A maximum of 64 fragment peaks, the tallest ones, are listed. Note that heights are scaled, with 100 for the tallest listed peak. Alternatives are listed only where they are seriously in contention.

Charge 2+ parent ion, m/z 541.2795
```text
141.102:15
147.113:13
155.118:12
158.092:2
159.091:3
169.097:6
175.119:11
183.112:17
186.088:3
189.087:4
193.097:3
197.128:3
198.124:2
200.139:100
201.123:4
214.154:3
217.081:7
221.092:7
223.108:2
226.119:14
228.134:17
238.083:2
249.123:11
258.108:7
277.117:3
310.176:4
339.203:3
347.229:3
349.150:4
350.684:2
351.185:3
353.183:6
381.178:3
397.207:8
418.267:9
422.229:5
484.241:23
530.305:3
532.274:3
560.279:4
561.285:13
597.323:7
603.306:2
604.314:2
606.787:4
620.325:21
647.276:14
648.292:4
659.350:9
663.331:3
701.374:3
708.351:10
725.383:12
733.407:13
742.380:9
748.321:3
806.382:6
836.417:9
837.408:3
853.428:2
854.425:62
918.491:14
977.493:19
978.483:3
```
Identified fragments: {"y1 +K": 147.113, "y3 +SL": 347.229, "y4 +A": 418.267, "y6 +SD": 620.325, "y7 +I": 733.407, "y9 +GQ": 918.491, "b2 +YG": 221.092, "b3 +Q": 349.150, "y8-H2O²⁺": 422.229, "a2": 193.097, "parent-H2O²⁺": 532.274}
Top hit: YGQISDASLK, probability 99%
Elemental formula: C47H76N12O17
Intensity explained: 16%
Bond coverage: 7 of 9
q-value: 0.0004
Source protein: RRM domain-containing protein (rbd-1, Q9XU67)
Protein positions: 26-35
Observed mass: 1080.544 Da
Order taken from the database: S5-D6, S8-L9

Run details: Sample from Caenorhabditis elegans. The digestion used trypsin. What were the spectra measured on? Q Exactive. These are deconvoluted peaks, so an ion of higher charge, the precursor included, can appear at its 1+ m/z.